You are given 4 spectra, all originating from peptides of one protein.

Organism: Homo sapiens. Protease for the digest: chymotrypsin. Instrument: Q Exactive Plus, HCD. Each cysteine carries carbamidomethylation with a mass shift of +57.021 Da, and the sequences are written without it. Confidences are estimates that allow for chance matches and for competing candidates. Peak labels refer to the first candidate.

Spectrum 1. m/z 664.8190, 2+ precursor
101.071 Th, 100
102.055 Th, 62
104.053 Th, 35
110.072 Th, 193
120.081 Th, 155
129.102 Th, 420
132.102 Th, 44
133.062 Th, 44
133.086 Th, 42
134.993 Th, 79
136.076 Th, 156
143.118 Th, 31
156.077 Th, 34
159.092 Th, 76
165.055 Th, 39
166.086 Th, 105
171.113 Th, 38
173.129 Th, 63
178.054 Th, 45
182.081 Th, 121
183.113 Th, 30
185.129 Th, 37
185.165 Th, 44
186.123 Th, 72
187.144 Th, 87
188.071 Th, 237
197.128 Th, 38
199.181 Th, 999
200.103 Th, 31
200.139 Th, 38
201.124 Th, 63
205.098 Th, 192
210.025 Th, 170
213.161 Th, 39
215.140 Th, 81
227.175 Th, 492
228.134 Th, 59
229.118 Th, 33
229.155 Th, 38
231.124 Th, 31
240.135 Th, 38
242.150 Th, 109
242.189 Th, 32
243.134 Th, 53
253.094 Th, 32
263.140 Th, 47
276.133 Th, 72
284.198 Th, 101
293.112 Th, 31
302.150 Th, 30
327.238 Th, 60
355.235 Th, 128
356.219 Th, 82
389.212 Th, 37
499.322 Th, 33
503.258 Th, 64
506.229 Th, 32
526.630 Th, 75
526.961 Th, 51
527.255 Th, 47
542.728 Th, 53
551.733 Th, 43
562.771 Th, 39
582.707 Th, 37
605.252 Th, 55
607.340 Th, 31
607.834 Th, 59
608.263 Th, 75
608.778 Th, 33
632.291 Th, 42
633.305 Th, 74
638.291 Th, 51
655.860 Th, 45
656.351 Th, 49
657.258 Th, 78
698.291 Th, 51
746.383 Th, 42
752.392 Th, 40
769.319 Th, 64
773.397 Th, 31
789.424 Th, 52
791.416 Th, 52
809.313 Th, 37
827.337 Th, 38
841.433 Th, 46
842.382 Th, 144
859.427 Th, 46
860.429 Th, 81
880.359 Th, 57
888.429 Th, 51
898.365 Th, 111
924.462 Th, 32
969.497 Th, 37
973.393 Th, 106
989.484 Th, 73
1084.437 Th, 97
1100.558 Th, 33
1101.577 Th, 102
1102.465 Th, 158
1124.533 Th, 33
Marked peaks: y1 (205.098), y2 (276.133), y5 (657.258), y7 (842.382), y9 (1102.465), y9^2 (551.733), b2 (227.175), b3 (356.219), b8 (924.462), b9^2 (527.255), b10 (1124.533), b10^2 (562.771), y9-H2O (1084.437), y9-H2O^2 (542.728), b7-H2O (791.416), a2 (199.181), imm E (102.055), imm M (104.053), imm H (110.072), imm W (159.092)
Rank 1: LLEMGKHDEAW
P(correct): 0.99

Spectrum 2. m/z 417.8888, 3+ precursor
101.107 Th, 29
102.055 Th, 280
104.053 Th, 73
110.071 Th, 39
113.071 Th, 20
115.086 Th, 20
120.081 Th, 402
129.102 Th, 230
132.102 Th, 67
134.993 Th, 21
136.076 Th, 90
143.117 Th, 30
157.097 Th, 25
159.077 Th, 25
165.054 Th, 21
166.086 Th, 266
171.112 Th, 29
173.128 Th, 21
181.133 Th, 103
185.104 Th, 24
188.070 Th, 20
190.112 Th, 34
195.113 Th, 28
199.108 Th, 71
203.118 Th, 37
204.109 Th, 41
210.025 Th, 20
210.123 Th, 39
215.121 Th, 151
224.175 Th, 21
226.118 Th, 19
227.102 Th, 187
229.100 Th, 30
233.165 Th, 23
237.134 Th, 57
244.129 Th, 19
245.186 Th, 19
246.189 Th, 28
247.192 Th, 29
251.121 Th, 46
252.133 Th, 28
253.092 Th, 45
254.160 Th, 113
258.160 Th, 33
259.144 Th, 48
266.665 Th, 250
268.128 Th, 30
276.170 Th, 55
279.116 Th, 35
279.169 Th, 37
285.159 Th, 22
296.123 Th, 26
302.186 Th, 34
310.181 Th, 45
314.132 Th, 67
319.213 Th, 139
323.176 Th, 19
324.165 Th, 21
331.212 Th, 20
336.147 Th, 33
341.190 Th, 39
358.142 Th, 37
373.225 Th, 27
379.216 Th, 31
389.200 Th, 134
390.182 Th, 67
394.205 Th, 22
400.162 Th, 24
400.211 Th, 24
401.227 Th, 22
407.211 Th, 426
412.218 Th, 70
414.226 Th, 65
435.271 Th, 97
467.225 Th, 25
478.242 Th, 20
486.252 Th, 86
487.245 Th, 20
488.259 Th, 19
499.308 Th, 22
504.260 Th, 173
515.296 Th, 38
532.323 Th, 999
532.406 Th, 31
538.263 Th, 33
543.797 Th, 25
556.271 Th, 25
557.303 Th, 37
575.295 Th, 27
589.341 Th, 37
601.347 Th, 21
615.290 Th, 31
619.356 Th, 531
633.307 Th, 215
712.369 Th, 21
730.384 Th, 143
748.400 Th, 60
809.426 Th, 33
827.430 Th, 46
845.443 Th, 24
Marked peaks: y1 (132.102), y2 (279.169), y3 (435.271), y4 (532.323), y4^2 (266.665), y5 (619.356), y5^2 (310.181), y6 (748.400), y7 (845.443), b2 (276.170), b3 (407.211), b3^2 (204.109), b4 (504.260), b5 (633.307), b8^2 (487.245), y4-NH3 (515.296), y5-H2O (601.347), y6-H2O (730.384), y7-H2O^2 (414.226), b2-H2O (258.160), b2-NH3 (259.144), b3-H2O (389.200), b3-NH3 (390.182), b4-H2O (486.252), b5-H2O (615.290), b8-H2O^2 (478.242), a1 (101.107), a3 (379.216), parent-NH3^3 (412.218), int(PE-CO) (199.108), int(PE) (227.102), int(MP) (229.100), int(FM-CO) (251.121), int(PR) (254.160), int(FM) (279.116), int(PES-H2O) (296.123), int(PES) (314.132), int(SPR) (341.190), int(MPE) (358.142), int(PRF) (401.227), int(SPRF) (488.259), imm E (102.055), imm M (104.053), imm F (120.081)
Rank 1: KFMPESPRFL
P(correct): 0.99

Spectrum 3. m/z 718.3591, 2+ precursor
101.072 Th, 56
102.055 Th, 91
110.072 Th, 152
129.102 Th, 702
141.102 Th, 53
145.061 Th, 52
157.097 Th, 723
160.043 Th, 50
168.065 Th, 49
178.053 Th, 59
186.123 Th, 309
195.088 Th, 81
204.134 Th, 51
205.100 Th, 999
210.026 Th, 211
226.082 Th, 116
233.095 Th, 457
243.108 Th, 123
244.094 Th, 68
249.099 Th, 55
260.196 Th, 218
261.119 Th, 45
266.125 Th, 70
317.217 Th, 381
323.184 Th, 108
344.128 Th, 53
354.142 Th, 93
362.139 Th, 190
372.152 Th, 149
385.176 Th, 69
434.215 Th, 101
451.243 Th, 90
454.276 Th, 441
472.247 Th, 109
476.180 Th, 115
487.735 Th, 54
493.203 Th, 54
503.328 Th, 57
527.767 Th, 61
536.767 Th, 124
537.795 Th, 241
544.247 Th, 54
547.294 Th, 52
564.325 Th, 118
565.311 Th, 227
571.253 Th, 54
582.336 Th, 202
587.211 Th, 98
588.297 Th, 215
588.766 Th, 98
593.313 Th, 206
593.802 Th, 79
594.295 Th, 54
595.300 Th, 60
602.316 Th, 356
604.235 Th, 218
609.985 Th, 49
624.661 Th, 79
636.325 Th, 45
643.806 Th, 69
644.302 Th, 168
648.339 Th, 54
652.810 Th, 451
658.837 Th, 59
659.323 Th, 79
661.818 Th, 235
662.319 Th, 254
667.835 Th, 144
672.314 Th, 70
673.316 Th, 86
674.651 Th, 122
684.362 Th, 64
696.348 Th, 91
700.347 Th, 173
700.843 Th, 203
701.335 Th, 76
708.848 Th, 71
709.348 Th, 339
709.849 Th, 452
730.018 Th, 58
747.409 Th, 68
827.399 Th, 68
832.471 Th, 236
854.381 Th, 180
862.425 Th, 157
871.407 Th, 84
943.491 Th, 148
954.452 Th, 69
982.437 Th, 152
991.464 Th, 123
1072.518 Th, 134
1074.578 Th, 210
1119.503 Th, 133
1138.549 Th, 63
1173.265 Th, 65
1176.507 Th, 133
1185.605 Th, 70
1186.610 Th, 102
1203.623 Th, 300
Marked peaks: y2 (260.196), y3 (317.217), y4 (454.276), y5 (582.336), y7 (832.471), y9 (1074.578), y9^2 (537.795), y10 (1203.623), y10^2 (602.316), y11^2 (667.835), b2 (233.095), b3 (362.139), b4 (476.180), b5 (604.235), b7 (854.381), b8 (982.437), b9 (1119.503), b10 (1176.507), b10^2 (588.766), b11^2 (652.810), y5-NH3 (565.311), y10-H2O (1185.605), y10-NH3 (1186.610), y10-H2O^2 (593.313), y10-NH3^2 (593.802), y11-H2O^2 (658.837), y11-NH3^2 (659.323), b3-H2O (344.128), b5-NH3 (587.211), b11-H2O^2 (643.806), b11-NH3^2 (644.302), a2 (205.100), parent-H2O^2 (709.348), parent-NH3^2 (709.849), int(GK) (186.123), int(HG) (195.088), int(EN-H2O) (226.082), int(NQ) (243.108), int(EN) (244.094), int(HQ) (266.125), int(HGK) (323.184), int(ENQ-H2O) (354.142), int(ENQ) (372.152), int(QHGK) (451.243), imm Q (101.072), imm E (102.055), imm H (110.072)
Rank 1: TMENQIHQHGKL
P(correct): 0.99

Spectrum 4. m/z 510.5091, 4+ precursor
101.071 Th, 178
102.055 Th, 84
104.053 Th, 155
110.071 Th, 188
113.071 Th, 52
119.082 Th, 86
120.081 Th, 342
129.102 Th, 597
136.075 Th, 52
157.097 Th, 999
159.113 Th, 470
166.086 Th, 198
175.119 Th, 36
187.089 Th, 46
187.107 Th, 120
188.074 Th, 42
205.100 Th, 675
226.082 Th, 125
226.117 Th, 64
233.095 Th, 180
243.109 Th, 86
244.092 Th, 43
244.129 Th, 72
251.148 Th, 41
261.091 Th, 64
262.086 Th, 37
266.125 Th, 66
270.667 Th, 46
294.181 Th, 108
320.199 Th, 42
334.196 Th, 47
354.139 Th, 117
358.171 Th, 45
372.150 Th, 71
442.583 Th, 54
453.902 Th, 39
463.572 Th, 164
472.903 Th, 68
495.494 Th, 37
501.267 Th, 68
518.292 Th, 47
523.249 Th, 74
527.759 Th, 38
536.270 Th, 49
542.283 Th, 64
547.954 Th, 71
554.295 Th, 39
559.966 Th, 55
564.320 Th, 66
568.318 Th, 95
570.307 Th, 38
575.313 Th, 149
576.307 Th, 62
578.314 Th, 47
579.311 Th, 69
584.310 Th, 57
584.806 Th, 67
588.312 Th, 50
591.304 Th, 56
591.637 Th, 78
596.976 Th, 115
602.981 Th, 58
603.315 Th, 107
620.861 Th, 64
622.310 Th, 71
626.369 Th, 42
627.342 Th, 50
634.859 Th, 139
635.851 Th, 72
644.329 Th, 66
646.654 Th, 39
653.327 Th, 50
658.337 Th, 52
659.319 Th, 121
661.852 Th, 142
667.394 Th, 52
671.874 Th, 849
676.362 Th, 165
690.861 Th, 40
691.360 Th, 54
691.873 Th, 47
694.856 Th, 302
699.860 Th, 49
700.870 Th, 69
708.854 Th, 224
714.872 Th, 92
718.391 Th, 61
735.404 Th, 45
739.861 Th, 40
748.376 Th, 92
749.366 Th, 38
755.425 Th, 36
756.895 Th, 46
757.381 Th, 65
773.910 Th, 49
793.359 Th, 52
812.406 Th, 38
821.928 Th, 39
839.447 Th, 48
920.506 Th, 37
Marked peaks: y1 (166.086), y2 (294.181), y4 (523.249), y5 (622.310), y6 (735.404), y8 (920.506), y11^2 (661.852), y12^2 (718.391), y14^2 (839.447), y14^3 (559.966), y15^3 (602.981), y16^3 (646.654), b2 (233.095), y10-H2O^2 (584.310), y10-NH3^2 (584.806), y11-NH3^2 (653.327), y13-NH3^2 (773.910), a2 (205.100), int(ENQ-H2O) (354.139), int(NDK) (358.171), int(ENQ) (372.150), imm Q (101.071), imm E (102.055), imm M (104.053), imm H (110.071), imm F (120.081), y15^3+i (603.315)
Rank 1: TMENQIHQHGKLVNDKF
P(correct): 0.99

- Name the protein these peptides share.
  Synaptic vesicle glycoprotein 2B (SV2B, Q7L1I2).

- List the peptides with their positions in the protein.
  KFMPESPRFL (295-304), LLEMGKHDEAW (304-314), TMENQIHQHGKL (443-454), TMENQIHQHGKLVNDKF (443-459).

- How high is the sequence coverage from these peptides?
  Of 683 residues, they cover 37 (5%).